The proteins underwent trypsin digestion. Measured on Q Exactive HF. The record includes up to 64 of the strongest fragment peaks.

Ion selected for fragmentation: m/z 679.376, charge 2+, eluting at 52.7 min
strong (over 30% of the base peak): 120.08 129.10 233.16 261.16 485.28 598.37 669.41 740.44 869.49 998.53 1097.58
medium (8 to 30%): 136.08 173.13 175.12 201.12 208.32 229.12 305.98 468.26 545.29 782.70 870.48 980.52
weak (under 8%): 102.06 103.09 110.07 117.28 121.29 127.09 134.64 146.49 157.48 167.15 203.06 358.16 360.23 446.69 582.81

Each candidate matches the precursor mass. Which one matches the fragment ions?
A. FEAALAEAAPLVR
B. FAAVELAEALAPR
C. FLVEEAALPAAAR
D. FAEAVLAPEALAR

Answer: C
Matched ions (b and y): 1 for A, 1 for B, 10 for C and 1 for D.

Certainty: 0.99
Fragment annotation: 102.06 = E immonium; 120.08 = F immonium; 175.12 = y1; 201.12 = int VE-CO; 229.12 = int VE; 233.16 = a2; 261.16 = b2; 358.16 = int VEE; 360.23 = b3; 468.26 = y5-NH3; 485.28 = y5; 598.37 = y6; 669.41 = y7; 740.44 = y8; 869.49 = y9; 980.52 = y10-H2O; 998.53 = y10; 1097.58 = y11